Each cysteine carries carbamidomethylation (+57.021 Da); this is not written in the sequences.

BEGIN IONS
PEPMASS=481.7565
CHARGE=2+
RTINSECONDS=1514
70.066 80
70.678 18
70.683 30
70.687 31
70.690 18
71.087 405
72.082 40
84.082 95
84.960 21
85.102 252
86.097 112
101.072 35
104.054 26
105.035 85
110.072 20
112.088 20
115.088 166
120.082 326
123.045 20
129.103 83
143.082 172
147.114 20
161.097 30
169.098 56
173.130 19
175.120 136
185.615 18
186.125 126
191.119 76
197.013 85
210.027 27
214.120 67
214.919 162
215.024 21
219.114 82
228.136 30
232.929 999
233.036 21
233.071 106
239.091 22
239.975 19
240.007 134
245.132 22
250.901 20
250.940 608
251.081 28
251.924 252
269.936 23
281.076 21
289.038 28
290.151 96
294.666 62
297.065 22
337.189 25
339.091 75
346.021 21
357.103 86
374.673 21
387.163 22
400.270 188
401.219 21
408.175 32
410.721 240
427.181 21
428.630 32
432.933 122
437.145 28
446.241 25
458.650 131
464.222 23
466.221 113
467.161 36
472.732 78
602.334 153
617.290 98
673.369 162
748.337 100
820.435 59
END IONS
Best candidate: AAFASDPKR [0.99]
Formula: C42H67N13O13; Calculated mass: 961.4981 Da; Explained intensity: 26%; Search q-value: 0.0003; Neutral mass: 961.498 Da; Residues whose order the peaks leave open: S5-D6, P7-K8
Interpreted peaks: {"y1": 175.120, "y3": 400.270, "y5": 602.334, "y6": 673.369, "y6++": 337.189, "y7": 820.435, "y7++": 410.721, "y8++": 446.241, "b2": 143.082, "b3": 290.151, "a2": 115.088, "immonium P": 70.066, "immonium K-NH3": 84.082, "immonium R-NH3": 112.088, "immonium F": 120.082}
Probably mixed in: AAAMSEPER, 2+, precursor 481.22. Ions: b3 214.120, y3 401.219, y5 617.290, y6 748.337

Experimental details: Digestion was done with trypsin. MS/MS acquired on Q Exactive.